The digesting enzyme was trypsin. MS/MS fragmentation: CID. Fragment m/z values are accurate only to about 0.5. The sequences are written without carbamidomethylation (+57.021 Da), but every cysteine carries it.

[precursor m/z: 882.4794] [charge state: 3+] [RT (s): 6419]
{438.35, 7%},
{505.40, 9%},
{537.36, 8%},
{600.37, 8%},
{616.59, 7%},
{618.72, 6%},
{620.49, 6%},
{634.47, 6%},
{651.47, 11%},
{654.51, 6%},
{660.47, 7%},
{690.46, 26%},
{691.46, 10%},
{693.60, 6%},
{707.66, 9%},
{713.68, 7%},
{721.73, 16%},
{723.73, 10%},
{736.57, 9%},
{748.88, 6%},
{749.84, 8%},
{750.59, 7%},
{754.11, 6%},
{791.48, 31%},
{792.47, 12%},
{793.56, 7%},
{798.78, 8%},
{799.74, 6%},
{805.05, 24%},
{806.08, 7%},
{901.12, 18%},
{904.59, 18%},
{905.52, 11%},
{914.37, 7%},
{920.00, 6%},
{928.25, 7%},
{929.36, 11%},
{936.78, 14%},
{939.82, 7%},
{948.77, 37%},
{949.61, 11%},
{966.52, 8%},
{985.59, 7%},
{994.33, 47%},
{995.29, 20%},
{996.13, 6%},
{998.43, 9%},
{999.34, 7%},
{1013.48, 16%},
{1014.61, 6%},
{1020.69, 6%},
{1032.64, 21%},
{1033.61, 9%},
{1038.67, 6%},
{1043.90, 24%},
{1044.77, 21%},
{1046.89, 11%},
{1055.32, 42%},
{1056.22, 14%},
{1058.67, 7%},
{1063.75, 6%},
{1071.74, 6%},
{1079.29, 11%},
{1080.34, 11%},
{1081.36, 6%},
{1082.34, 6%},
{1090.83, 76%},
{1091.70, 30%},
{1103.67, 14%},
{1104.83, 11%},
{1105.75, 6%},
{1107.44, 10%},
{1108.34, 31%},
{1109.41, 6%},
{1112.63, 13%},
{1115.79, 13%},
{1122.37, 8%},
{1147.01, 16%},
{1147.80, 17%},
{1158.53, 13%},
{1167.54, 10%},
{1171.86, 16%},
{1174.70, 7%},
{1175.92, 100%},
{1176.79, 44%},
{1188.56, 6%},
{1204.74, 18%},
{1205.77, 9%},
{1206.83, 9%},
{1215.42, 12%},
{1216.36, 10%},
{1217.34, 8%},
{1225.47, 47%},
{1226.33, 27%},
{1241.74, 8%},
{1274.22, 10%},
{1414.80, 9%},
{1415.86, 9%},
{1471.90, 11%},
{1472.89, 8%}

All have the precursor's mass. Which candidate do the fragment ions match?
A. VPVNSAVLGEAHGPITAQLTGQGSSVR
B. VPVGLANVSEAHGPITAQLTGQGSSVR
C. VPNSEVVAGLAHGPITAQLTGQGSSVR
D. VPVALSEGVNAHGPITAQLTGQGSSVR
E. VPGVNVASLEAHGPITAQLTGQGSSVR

Select B (VPVGLANVSEAHGPITAQLTGQGSSVR). Match counts for b and y ions: 19 for A, 27 for B, 18 for C, 19 for D and 19 for E.

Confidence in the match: 0.90
Interpreted peaks: y(5) at 505.40 | y(7) at 690.46 | y(8) at 791.48 | y(9) at 904.59 | y(10) at 1032.64 | y(11) at 1103.67 | y(12) at 1204.74 | y(14) at 1414.80 | y(15) at 1471.90 | y(15) 2+ at 736.57 | y(16) 2+ at 805.05 | y(19) 2+ at 948.77 | y(21) 2+ at 1055.32 | y(22) 2+ at 1090.83 | y(24) 2+ at 1175.92 | y(25) 2+ at 1225.47 | b(6) at 537.36 | b(7) at 651.47 | b(10) at 966.52 | b(12) at 1174.70 | b(13) 2+ at 616.59 | b(19) 2+ at 928.25 | b(7)-NH3 at 634.47 | b(11)-NH3 at 1020.69 | a(5) at 438.35 | y(7) M+1 at 691.46 | y(8) M+1 at 792.47 | y(9) M+1 at 905.52 | y(10) M+1 at 1033.61 | y(11) M+1 at 1104.83 | y(12) M+1 at 1205.77 | y(14) M+1 at 1415.86 | y(15) M+1 at 1472.89